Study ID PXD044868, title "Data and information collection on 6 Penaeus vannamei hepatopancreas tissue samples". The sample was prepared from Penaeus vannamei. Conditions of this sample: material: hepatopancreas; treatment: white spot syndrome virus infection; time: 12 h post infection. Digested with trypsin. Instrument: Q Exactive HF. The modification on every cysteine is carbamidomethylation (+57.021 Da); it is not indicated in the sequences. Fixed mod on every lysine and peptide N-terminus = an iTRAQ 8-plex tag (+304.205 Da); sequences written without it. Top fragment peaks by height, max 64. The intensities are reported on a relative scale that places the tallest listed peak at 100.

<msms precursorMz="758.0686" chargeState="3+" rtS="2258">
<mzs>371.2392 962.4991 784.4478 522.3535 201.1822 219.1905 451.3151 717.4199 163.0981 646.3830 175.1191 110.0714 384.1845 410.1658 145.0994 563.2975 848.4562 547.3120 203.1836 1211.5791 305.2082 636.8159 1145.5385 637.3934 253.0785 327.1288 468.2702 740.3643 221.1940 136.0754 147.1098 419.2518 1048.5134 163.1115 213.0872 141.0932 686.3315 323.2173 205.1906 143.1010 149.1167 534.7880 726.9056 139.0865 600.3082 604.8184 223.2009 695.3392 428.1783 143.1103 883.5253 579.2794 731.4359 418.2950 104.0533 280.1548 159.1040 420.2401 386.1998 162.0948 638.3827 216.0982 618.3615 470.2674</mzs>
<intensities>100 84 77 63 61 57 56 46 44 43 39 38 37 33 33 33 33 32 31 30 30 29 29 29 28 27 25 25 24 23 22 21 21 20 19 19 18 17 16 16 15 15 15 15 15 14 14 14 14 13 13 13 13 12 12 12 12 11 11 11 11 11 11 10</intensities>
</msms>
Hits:
* NQVAMNPN(deam)NTVFDAK (low)
* NQVAMNPNN(deam)TVFDAK (very low)
* NQVAMNPNNTVFDAK via the M+1 peak (very low)
Observed mass: 2271.184 Da
Labelled peaks (top candidate):
104.05 imm. M
327.13 NPN(deam) internal
419.25 b1
428.18 PN(deam)NT internal
451.32 y1
522.35 y2
547.31 b2
637.39 y3
646.38 b3
717.42 b4
784.45 y4
848.46 b5
883.53 y5
962.50 b6